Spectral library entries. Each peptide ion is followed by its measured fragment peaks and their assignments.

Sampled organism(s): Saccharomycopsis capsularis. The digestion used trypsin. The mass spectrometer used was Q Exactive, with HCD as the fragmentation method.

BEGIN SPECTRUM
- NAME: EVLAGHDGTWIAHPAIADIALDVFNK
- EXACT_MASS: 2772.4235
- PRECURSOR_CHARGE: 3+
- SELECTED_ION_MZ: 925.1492
|peak_mz|int|annotation|
|-----|-----|-----|
|110.0714|100|immonium H|
|120.0807|27|immonium F|
|129.1022|40|y(1)-H2O|
|130.0860|11|y(1)-NH3|
|136.0754|10||
|141.1021|9|internal-PA-CO|
|147.1126|15|y(1)|
|157.1335|7|internal-LA-CO|
|159.0911|17|immonium W|
|169.0967|29|internal-PA|
|181.1084|9||
|183.1129|10||
|185.1288|6|internal-LA|
|201.1231|44|a(2)|
|211.1080|10|b(2)-H2O|
|226.1188|13||
|229.1178|38|b(2)|
|235.1188|8|internal-HP|
|244.1288|10|y(2)-NH3|
|261.1555|30|y(2)|
|282.1811|10|internal-PAI|
|300.1558|8|internal-IAD|
|324.1912|8|b(3)-H2O|
|342.2025|10|b(3)|
|353.2185|7|internal-PAIA|
|408.2210|23|y(3)|
|413.2346|7|b(4)|
|468.2465|20|internal-PAIAD|
|507.2892|18|y(4)|
|623.3136|7||
|693.8849|9|y(13)++|
|694.8344|9||
|722.3486|9|b(7)|
|735.4022|9|y(6)|
|753.9019|7|y(14)-NH3++|
|778.3828|12|b(15)++|
|806.4417|7|y(7)|
|826.4125|7||
|849.1049|6|y(24)+++|
|849.7773|8||
|880.4508|8||
|882.4635|8||
|919.4864|21|precursor-NH3+++|
|919.8040|7||
|920.5148|7||
|927.9523|17|b(18)++|
|928.4630|31||
|984.4954|8|b(19)++|
|1020.5121|14||
|1022.5157|6||
|1066.4684|8||
|1105.5796|15|y(10)|
|1134.0524|6||
|1134.5549|12||
|1153.0695|6||
|1181.5758|7||
|1217.6063|6||
|1218.6637|7|y(11)|
|1231.5392|7||
|1250.6145|24|b(12)|
|1386.7607|24|y(13)|
|1387.7498|27||
|1388.7286|12||
|2502.2976|6||
END SPECTRUM
Confidence in the match: 99%

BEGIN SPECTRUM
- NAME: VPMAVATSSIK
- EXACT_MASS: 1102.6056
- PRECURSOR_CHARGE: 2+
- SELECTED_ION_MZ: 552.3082
|peak_mz|int|annotation|
|-----|-----|-----|
|101.0709|19||
|104.0531|25|immonium M|
|110.0711|38||
|120.0805|29||
|129.1019|59|y(1)-H2O|
|130.0860|39|y(1)-NH3|
|136.0753|93||
|141.1020|10||
|143.0812|6||
|143.1172|13|internal-AV-CO|
|147.1123|36|y(1)|
|153.1016|76||
|159.0922|8||
|169.0967|6||
|169.1331|52|a(2)|
|171.1123|14|internal-AV|
|173.0922|7|internal-AT|
|173.1282|10||
|175.0892|12|internal-MA-CO|
|175.1187|11||
|181.0969|12||
|185.0919|9||
|186.1234|10||
|187.1435|9||
|193.0967|14||
|197.1278|46|b(2)|
|199.1070|7||
|201.1051|100|internal-PM-CO|
|203.0846|15|internal-MA|
|225.0984|6||
|226.0808|16||
|229.0995|57|internal-PM|
|243.1088|8||
|249.1597|6||
|254.1485|7||
|258.1433|7||
|260.1961|13|y(2)|
|270.1077|13||
|285.1327|7||
|292.1280|10||
|294.1790|8||
|300.1363|48|internal-PMA|
|302.1505|11|internal-MAV|
|328.1714|10|b(3)|
|329.1428|6||
|343.1962|6|internal-AVAT|
|347.2282|13|y(3)|
|371.2098|14|a(4)|
|399.2024|24|b(4)|
|431.2379|7||
|434.2597|14|y(4)|
|445.2454|6|y(9)-H2O++|
|481.2424|6||
|502.7743|61|y(10)++|
|535.3055|18|y(5)|
|606.3427|47|y(6)|
|616.3286|12||
|705.4147|46|y(7)|
|706.4075|10||
|776.4481|99|y(8)|
|907.4878|64|y(9)|
|917.4550|6||
|948.4591|6||
|1004.5336|15|y(10)|
END SPECTRUM
Confidence in the match: 99%

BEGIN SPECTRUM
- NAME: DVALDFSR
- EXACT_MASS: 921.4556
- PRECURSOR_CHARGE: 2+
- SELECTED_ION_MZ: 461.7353
|peak_mz|int|annotation|
|-----|-----|-----|
|102.0545|2||
|116.0706|2||
|120.0802|11|immonium F|
|124.5333|1||
|127.0858|7||
|127.3225|1||
|133.9651|1||
|142.0853|11||
|147.6409|1||
|157.1326|9|internal-AL-CO|
|158.0917|3|y(1)-NH3|
|169.0969|6||
|170.0803|2||
|171.1121|2|internal-VA|
|175.1181|10|y(1)|
|185.1274|3|internal-AL|
|187.1066|100|a(2)|
|198.3125|1||
|215.1012|34|b(2)|
|215.1198|2||
|217.0813|2||
|229.1171|3|internal-LD|
|235.1070|3|internal-FS|
|245.1248|6|y(2)-NH3|
|262.1477|2|y(2)|
|267.0021|2||
|286.1394|8|b(3)|
|300.1545|5|internal-ALD|
|336.5977|2||
|359.0242|7||
|392.1928|3|y(3)-NH3|
|409.2162|27|y(3)|
|418.2003|2||
|524.2430|19|y(4)|
|637.3261|14|y(5)|
|708.3619|44|y(6)|
|708.4630|1||
|708.6209|1||
END SPECTRUM
Confidence in the match: 99%

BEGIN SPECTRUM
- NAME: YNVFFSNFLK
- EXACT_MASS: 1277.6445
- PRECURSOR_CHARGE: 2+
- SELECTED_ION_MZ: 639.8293
|peak_mz|int|annotation|
|-----|-----|-----|
|101.0711|5||
|102.0548|3||
|110.0711|10||
|119.0490|6||
|120.0804|68|immonium F|
|129.1018|23|y(1)-H2O|
|130.0652|4||
|130.0856|12|y(1)-NH3|
|136.0751|100|immonium Y|
|136.0858|4||
|141.1019|5||
|143.1173|6||
|147.0434|4||
|147.1120|20|y(1)|
|157.0972|3||
|157.1328|5||
|159.0902|8||
|171.1119|5||
|175.1184|4||
|183.1492|7||
|186.1227|9||
|191.1171|14||
|201.1219|5||
|202.0818|6|internal-SN|
|205.0975|3||
|211.1429|8||
|219.1124|4||
|219.1491|5||
|233.0917|24||
|233.1273|31||
|233.1630|4||
|234.1268|5||
|250.1181|8|a(2)|
|260.1965|7|y(2)|
|261.0863|16|b(2)-NH3|
|261.1223|38||
|262.1218|5||
|267.1480|4|internal-FF-CO|
|269.1384|3||
|270.1201|4||
|278.1122|74|b(2)|
|278.1500|5||
|280.1656|4||
|295.1434|4|internal-FF|
|298.1752|6||
|332.1594|11||
|349.1482|11|internal-FSN|
|374.2037|4||
|377.1805|7|b(3)|
|393.2475|5||
|407.2617|5|y(3)|
|411.2581|4||
|478.2679|4||
|479.2235|6||
|496.2116|3||
|608.3365|9|y(5)|
|609.3295|5||
|688.4020|32||
|755.4084|11|y(6)|
|801.4799|7||
|902.4737|16|y(7)|
|904.4672|3||
|964.5548|4||
|1001.5377|4|y(8)|
END SPECTRUM
Confidence in the match: 99%

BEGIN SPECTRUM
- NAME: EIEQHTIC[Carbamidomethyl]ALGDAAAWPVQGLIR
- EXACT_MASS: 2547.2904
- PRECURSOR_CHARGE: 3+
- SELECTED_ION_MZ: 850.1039
|peak_mz|int|annotation|
|-----|-----|-----|
|101.0710|5|immonium Q|
|110.0713|7|immonium H|
|120.0804|12||
|129.1018|4||
|132.0805|6||
|133.0427|6|immonium C(cam)|
|136.0754|8||
|143.1174|4|internal-LG-CO|
|147.1133|3||
|157.1334|4|internal-AL-CO|
|159.0910|45|immonium W|
|169.1327|11|internal-PV-CO|
|170.0595|5||
|171.1124|3|internal-LG|
|175.1182|12|y(1)|
|183.1491|5||
|185.1276|6|internal-AL|
|185.1641|4||
|186.1226|11||
|187.0707|3|internal-DA|
|187.0861|3||
|197.1278|9|internal-PV|
|199.1798|5|internal-LI-CO|
|211.1431|5||
|214.1174|6|internal-AAA|
|215.1385|7|a(2)|
|227.1746|5|internal-LI|
|232.0745|4|internal-C[Carbamidomethyl]A|
|243.1338|4|b(2)|
|244.0925|6|internal-GDA|
|286.1387|6|internal-LGD|
|288.2019|5|y(2)|
|315.1274|3|internal-GDAA|
|325.1864|5|internal-PVQ|
|345.1568|3|internal-IC[Carbamidomethyl]A|
|357.1762|6|internal-ALGD|
|391.7470|15|y(7)++|
|458.3106|8|y(4)|
|476.2725|6|y(8)-NH3++|
|484.7847|6|y(8)++|
|495.2932|3|internal-PVQGL|
|517.2051|3||
|541.7479|10|b(9)++|
|584.2943|3||
|586.3663|10|y(5)|
|598.2874|3|b(10)++|
|617.7820|3||
|663.2908|3||
|684.3103|7|b(12)++|
|685.4318|5|y(6)|
|720.3255|4|b(6)-H2O|
|738.3445|3|b(6)|
|765.4532|4|y(7)-NH3|
|782.4849|100|y(7)|
|833.4050|4|b(7)-H2O|
|968.5627|30|y(8)|
|970.5592|4||
|1011.4524|4|b(8)|
|1039.6011|15|y(9)|
|1064.4753|4|b(9)-H2O|
|1082.4901|7|b(9)|
|1110.6189|5||
|1111.6145|6||
|1181.6609|3||
END SPECTRUM
Confidence in the match: 99%